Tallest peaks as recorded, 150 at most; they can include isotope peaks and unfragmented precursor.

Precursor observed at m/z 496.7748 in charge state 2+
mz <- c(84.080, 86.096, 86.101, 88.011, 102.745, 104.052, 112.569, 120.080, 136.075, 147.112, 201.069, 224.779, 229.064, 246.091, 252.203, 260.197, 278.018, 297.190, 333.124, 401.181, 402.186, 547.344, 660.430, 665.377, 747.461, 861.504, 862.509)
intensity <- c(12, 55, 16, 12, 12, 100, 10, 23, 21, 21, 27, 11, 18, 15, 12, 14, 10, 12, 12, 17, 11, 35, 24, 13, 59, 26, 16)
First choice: MNSLSSLLK
P(correct): 0.99
PTMs: none | Molecular formula: C42H77N11O14S | Precursor error: -2.2 ppm | Backbone bonds with an ion: 6 of 8 | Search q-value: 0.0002 | Measured neutral mass: 991.535 Da | Residues whose order the peaks leave open: S5-L7
Ions assigned: [(84.080, "immonium K-NH3"), (86.096, "immonium L/I"), (104.052, "immonium M"), (147.112, "y1"), (229.064, "b2-NH3"), (246.091, "b2"), (260.197, "y2"), (333.124, "b3"), (547.344, "y5"), (660.430, "y6"), (747.461, "y7"), (861.504, "y8"), (862.509, "y8 13C")]

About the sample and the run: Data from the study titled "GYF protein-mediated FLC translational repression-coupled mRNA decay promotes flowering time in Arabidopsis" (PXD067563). Sample from Arabidopsis thaliana. Recorded for this sample: material: seedlings; time: 1 week old; genotype: wild type; treatment: GFP-Trap pull-down; extract: GFP-Trap immunoprecipitate, on-bead digest. The digestion used trypsin. MS instrument: Orbitrap Eclipse | fragmentation: HCD.